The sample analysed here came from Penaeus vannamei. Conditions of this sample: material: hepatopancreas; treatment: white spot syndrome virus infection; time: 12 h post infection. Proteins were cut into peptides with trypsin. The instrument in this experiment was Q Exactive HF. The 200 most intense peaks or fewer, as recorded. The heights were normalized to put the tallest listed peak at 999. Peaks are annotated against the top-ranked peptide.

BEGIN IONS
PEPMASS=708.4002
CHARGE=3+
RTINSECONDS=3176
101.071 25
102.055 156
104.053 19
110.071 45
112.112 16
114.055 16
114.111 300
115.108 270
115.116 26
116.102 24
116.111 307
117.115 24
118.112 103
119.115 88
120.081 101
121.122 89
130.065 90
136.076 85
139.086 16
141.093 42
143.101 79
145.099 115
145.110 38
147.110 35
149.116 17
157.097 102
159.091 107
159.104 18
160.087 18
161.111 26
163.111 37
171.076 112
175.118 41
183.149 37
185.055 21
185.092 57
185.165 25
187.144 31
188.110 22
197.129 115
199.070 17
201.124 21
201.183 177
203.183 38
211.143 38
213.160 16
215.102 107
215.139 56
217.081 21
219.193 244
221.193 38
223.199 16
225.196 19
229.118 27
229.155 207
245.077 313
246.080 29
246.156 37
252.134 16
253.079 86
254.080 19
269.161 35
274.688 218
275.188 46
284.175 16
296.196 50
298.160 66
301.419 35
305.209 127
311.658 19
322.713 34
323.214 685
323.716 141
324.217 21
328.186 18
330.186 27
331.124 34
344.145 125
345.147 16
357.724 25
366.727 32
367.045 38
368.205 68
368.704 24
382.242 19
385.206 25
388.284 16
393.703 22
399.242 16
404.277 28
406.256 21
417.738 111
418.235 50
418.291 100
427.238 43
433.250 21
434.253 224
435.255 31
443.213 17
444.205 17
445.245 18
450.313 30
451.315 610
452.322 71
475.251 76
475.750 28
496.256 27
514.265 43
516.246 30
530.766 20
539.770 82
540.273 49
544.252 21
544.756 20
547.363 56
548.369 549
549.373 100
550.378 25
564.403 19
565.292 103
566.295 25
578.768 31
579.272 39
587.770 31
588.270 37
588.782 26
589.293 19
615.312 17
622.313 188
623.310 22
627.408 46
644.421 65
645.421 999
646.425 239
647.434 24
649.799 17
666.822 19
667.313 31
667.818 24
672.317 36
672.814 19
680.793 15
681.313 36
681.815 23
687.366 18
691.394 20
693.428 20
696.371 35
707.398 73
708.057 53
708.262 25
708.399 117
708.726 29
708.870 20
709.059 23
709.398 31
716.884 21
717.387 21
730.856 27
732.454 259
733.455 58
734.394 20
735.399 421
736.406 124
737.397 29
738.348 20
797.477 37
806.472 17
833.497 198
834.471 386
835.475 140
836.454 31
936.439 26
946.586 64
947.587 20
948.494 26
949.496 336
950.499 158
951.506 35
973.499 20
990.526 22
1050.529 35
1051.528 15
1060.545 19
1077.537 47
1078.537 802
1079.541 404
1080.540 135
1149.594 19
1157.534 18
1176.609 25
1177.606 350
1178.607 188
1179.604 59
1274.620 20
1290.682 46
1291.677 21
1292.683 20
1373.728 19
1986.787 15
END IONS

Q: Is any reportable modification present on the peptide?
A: Yes, this peptide has an iTRAQ 8-plex tag on the N-terminus and an iTRAQ 8-plex tag on K14.

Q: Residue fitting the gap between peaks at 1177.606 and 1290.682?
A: The gap amounts to 113.076; the matching residue is leucine or isoleucine (L/I) at residue mass 113.084.

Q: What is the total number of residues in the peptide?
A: A total of 14 residues.

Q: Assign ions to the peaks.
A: 451.315 (y1 +K(+304.21)) | 548.369 (y2 +P) | 274.688 (y2²⁺) | 645.421 (y3 +P) | 323.214 (y3²⁺) | 732.454 (y4 +S) | 366.727 (y4²⁺) | 833.497 (y5 +T) | 946.586 (y6 +L) | 434.253 (b1 +(+304.21)-E) | 565.292 (b2 +M) | 622.313 (b3 +G) | 735.399 (b4 +L) | 834.471 (b5 +V) | 949.496 (b6 +D) | 1078.537 (b7 +E) | 1177.606 (b8 +V) | 1290.682 (b9 +L) | 627.408 (y3-H2O) | 357.724 (y4-H2O²⁺) | 836.454 (y13-H2O²⁺) | 717.387 (b4-H2O) | 1373.728 (b10-H2O) | 406.256 (a1) | 806.472 (a5) | 708.399 (prec³⁺) | 157.097 (SP-CO internal) | 185.092 (SP internal) | 185.165 (LV-CO internal) | 187.144 (LT-CO internal) | 197.129 (LT-H2O internal) | 201.124 (EV-CO internal) | 213.160 (LV internal) | 215.102 (VD internal) | 215.139 (LT internal) | 217.081 (DE-CO internal) | 229.118 (EV internal) | 245.077 (DE internal) | 328.186 (LVD internal) | 344.145 (VDE internal) | 385.206 (GLVD internal) | 443.213 (VDEV internal) | 102.055 (immonium E) | 104.053 (immonium M) | 305.209 (whole tag) | 114.111 (tag reporter) | 115.108 (tag reporter) | 115.116 (tag reporter) | 116.102 (tag reporter) | 116.111 (tag reporter) | 117.115 (tag reporter) | 118.112 (tag reporter) | 119.115 (tag reporter) | 121.122 (tag reporter) | 246.080 (DE internal 13C) | 275.188 (y2²⁺ 13C) | 323.716 (y3²⁺ 13C) | 324.217 (y3²⁺ 13C2) | 345.147 (VDE internal 13C) | 435.255 (b1 13C) | 452.322 (y1 13C) | 549.373 (y2 13C) | 550.378 (y2 13C2) | 566.295 (b2 13C) | 646.425 (y3 13C) | 647.434 (y3 13C2) | 733.455 (y4 13C) | 736.406 (b4 13C) | 835.475 (b5 13C) | 947.587 (y6 13C) | 950.499 (b6 13C) | 951.506 (b6 13C2) | 1079.541 (b7 13C) | 1080.540 (b7 13C2) | 1178.607 (b8 13C) | 1179.604 (b8 13C2) | 1291.677 (b9 13C) | 1292.683 (b9 13C2)

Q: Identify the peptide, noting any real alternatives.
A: (+304.21)-EMGLVDEVLTSPPK(+304.21)
Estimated probability: 0.99
Other contenders: nothing close

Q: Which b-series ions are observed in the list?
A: b1, b2, b3, b4, b5, b6, b7, b8 and b9.

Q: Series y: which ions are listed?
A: y1, y2, y3, y4, y5 and y6.

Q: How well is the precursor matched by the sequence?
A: Using the theoretical m/z of 708.4008, one obtains an error of -0.8 ppm.